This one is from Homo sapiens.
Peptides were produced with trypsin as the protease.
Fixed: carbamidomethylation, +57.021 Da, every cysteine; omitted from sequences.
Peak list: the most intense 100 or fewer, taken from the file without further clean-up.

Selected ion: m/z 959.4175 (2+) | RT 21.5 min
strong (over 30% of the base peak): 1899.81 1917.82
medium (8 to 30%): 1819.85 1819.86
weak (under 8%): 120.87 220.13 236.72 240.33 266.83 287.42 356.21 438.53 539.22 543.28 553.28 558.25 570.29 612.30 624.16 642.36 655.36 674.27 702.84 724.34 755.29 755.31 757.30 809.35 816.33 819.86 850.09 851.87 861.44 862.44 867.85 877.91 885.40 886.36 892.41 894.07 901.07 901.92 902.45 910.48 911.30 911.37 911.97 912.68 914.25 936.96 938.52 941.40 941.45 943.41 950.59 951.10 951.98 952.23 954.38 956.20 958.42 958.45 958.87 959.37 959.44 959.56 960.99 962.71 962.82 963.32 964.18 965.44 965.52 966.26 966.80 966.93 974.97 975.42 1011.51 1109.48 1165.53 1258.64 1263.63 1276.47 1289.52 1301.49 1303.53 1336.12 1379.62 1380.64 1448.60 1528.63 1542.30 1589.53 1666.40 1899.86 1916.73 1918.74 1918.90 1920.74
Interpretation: ESGVVAVS(ph)PEKSES(ph)PQK
ID confidence: 70%
Runners-up: ESGVVAVS(ph)PEKS(ph)ESPQK, probability 15%; none of these, probability 15%
The fragments leave the site open.
Taxon: Homo sapiens
Observed mass: 1916.820 Da
Peak labels, taking the likeliest candidate:
539.22,y_4
543.28,b_6
570.29,y_5-H3PO4
642.36,b_7
724.34,y_13-H3PO4^2+
755.29,y_6
809.35,b_8
886.36,b_16^2+
1011.51,y_9-H3PO4
1109.48,y_9
1276.47,y_10
1379.62,b_13
1448.60,b_14-H3PO4
1528.63,y_13-NH3
1917.82,p